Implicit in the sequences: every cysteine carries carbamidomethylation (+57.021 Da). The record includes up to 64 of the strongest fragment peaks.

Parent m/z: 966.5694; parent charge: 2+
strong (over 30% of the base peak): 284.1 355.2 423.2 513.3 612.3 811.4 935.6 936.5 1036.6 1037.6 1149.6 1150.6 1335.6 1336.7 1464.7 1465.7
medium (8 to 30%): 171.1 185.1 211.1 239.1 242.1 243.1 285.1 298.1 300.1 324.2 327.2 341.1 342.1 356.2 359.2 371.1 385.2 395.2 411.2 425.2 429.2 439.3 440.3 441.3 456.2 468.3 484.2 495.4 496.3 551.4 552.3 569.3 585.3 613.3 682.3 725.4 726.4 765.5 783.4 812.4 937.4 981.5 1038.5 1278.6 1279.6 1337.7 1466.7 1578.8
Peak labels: 385.2 [y3], 513.3 [y4], 612.3 [y5], 725.4 [y6], 935.6 [y8], 1036.6 [y9], 1149.6 [y10], 1278.6 [y11], 1335.6 [y12], 1464.7 [y13], 171.1 [b2], 284.1 [b3], 355.2 [b4], 468.3 [b5], 783.4 [b8], 496.3 [y4-NH3], 765.5 [b8-H2O], 327.2 [a4], 440.3 [a5], 569.3 [a6], 356.2 [b4 M+1], 613.3 [y5 M+1], 726.4 [y6 M+1], 936.5 [y8 M+1], 1037.6 [y9 M+1], 1150.6 [y10 M+1], 1279.6 [y11 M+1], 1336.7 [y12 M+1], 1465.7 [y13 M+1]
ID: GLLALEGELTPILVQMVK(+8)
Est. probability: 99%
Competing matches: none close
Calculated mass: 1931.1257 Da
Measured neutral mass: 1931.124 Da
Residues whose order the peaks leave open: G1-L2, P11-I12, M16-K18

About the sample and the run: Sampled organism(s): Homo sapiens. These spectra were measured on Orbitrap Fusion. Fragment m/z values are accurate only to about 0.5.